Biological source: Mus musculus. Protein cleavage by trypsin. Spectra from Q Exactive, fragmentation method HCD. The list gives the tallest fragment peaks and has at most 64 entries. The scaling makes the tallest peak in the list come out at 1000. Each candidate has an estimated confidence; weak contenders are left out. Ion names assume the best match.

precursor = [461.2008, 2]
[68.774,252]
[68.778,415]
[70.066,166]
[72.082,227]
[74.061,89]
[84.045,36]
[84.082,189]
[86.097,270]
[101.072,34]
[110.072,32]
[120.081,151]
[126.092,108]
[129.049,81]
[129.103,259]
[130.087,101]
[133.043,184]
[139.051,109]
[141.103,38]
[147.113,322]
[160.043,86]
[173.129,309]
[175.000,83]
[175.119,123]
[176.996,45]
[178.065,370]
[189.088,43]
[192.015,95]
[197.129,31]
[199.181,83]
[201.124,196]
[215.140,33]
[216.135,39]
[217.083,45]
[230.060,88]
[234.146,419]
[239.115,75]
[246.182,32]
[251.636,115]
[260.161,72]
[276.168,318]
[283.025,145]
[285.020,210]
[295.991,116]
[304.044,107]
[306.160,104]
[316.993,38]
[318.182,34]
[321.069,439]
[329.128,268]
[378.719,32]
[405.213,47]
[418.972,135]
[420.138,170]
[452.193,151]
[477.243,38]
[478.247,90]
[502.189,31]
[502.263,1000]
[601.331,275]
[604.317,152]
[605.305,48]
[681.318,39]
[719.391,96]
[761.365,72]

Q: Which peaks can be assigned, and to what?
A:
y1: 175.119
y2: 276.168
y3: 405.213
y4: 502.263
y4^2+: 251.636
y5: 601.331
y6: 761.365
b2: 321.069
b3: 420.138
a1: 133.043
p-H2O^2+: 452.193
Imm-P: 70.066
Imm-V: 72.082
Imm-T: 74.061
Imm-E-H2O: 84.045

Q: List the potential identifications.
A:
1. C[+57.0215]C[+57.0215]VPETR (confidence 0.99)

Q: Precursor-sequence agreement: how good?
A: theoretical_mz=461.1995; error=+2.8 ppm.